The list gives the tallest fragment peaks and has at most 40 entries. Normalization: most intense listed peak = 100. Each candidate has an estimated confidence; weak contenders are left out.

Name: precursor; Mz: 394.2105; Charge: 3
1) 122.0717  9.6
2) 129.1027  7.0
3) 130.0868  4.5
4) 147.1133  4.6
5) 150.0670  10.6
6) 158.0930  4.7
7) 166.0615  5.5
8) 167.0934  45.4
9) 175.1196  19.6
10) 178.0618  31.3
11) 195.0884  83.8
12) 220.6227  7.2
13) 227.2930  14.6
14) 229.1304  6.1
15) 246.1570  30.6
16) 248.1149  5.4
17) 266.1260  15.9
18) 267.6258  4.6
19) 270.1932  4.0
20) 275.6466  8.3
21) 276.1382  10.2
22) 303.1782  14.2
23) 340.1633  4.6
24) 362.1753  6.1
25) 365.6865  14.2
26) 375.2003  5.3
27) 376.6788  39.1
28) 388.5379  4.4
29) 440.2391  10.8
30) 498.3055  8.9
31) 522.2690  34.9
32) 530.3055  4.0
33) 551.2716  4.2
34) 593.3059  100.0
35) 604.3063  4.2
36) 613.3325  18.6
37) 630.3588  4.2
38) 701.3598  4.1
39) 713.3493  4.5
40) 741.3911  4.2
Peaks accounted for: 175.1196 y1; 303.1782 y2; 440.2391 y3; 220.6227 y3^2; 270.1932 b2; 498.3055 b4; 613.3325 b5; 741.3911 b6; 158.0930 y1-NH3; 551.2716 y4-NH3; 276.1382 y4-NH3^2; 388.5379 precursor-NH3^3
Plausible peptides:
#1 RIIDDQHQR	99%
PTMs: none
Calculated mass: 1179.6109 Da
Precursor error: -1.0 ppm
Intensity explained: 18%
Cleavages seen: 6 of 8
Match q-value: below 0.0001
Observed mass: 1179.610 Da
Residues whose order the peaks leave open: R1-I2, I3-D4

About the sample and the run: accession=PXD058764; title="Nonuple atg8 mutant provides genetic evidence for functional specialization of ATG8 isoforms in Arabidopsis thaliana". organism=Arabidopsis thaliana. The study tests whether the nine ATG8 isoforms of Arabidopsis thaliana have specialised functions, using a nonuple atg8 mutant complemented with single isoforms. Proximity labelling proteomics (TurboID fused to ATG8A or ATG8H, with TurboID alone as control) in seedlings under nitrogen starvation or control medium identifies isoform-specific interactors. Sample conditions: strain: Col-0; material: seedlings, 7-day-old; extract: streptavidin pull-down of biotinylated proteins, on-bead trypsin digest. The proteins had been digested by trypsin. Precursors were fragmented using HCD; instrument: Orbitrap Exploris 480.